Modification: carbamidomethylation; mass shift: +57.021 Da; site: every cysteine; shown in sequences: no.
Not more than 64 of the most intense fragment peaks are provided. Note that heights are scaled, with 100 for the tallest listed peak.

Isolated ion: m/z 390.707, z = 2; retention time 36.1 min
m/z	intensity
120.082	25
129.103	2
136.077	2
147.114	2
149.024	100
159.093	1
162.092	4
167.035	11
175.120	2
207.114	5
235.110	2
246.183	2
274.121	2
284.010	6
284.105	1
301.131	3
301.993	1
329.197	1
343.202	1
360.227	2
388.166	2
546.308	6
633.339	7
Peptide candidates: {"FSWNVK": "high, 99%"}
PTMs: none
Formula: C38H53N9O9
Bonds covered: 5 of 5
Order taken from the database: none
Annotated peaks: y(1) = 147.11, y(2) = 246.18, y(3) = 360.23, y(4) = 546.31, y(5) = 633.34, b(2) = 235.11, y(1)-H2O = 129.10, y(3)-NH3 = 343.20, a(2) = 207.11, int. SWN = 388.17, imm F = 120.08, imm W = 159.09

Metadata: The sample comes from Homo sapiens. Proteolytic enzyme: trypsin. Peptides were fragmented with HCD.